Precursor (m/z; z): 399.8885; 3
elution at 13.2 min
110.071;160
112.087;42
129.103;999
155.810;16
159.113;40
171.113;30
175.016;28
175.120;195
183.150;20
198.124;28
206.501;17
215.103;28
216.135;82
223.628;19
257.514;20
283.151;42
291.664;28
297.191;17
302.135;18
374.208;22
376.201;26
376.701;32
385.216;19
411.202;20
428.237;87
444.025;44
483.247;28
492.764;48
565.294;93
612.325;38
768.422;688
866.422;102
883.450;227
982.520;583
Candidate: SKVDSVHNRR
Certainty: 99%
PTMs: none
Molecular formula: C48H84N20O16
Calculated monoisotopic mass: 1196.6374 Da
Mass error: +5.2 ppm
Cleavages seen: 5 of 9
Measured neutral mass: 1196.644 Da
Order not shown by the fragments: S1-K2, S5-V6, H7-R9
Fragment ions: imm(H) = 110.071 | imm(R-NH3) = 112.087 | y1 = 175.120 | b2-H2O = 198.124 | internal VD = 215.103 | b2 = 216.135 | y4-NH3²⁺ = 283.151 | y4²⁺ = 291.664 | b3-H2O = 297.191 | internal VDS = 302.135 | y6-NH3²⁺ = 376.201 | y3-NH3 = 428.237 | y8-NH3²⁺ = 483.247 | y4-NH3 = 565.294 | y6 = 768.422 | y7-NH3 = 866.422 | y7 = 883.450 | y8 = 982.520

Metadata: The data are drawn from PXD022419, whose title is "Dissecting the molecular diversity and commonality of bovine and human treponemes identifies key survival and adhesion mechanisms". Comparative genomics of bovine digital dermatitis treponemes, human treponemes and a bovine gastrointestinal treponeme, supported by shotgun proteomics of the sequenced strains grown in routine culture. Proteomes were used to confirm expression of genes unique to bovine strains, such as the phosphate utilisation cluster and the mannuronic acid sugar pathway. Sample details: material: cell pellet. The enzyme used for digestion was trypsin. Instrument for these spectra: Q Exactive.